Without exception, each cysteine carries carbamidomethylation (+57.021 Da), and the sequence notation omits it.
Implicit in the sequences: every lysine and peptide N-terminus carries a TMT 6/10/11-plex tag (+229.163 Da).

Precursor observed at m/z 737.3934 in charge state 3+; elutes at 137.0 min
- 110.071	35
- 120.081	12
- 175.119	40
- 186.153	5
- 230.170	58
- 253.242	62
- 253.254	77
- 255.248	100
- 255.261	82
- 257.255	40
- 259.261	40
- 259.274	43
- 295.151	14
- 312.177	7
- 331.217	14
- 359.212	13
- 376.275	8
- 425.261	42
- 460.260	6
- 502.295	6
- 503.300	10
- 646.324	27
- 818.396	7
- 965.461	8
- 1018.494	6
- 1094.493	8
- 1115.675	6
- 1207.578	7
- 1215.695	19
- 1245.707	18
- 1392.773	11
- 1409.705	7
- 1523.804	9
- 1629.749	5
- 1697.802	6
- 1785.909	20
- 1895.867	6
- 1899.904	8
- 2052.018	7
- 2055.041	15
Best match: ETADKIEFMFDLHR
Assignment confidence: confident, 99%
Modified residues: only the fixed ones; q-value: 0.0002; From protein: Vitellogenin (MGAL_10B083961, A0A8B6F3S5); Residues: 2184-2197; Species: Mytilus galloprovincialis; Stretches of unproven order: A3-D4, I6-E7, F10-D11
Peaks accounted for:
110.071 imm H
120.081 imm F
175.119 y1
230.170 whole tag
295.151 y2-NH3
312.177 y2
331.217 a1
359.212 b1
425.261 y3
460.260 b2
502.295 b5(2+)
503.300 a3
646.324 b4
818.396 y6
965.461 y7
1245.707 b7
1392.773 b8
1523.804 b9
1785.909 b11

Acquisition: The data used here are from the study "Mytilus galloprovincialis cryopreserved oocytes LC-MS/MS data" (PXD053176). The material is from Mytilus galloprovincialis. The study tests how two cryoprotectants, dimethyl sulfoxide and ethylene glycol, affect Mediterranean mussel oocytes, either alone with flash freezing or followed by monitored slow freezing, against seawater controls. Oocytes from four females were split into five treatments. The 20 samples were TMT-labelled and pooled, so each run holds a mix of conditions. Sample conditions: material: oocytes; multiplexed conditions: seawater control, DMSO 1.5 M, ethylene glycol 1.5 M, each cryoprotectant with flash freezing or monitored slow freezing; fraction: 5. The digesting enzyme was trypsin. MS/MS acquired on LTQ Orbitrap Elite.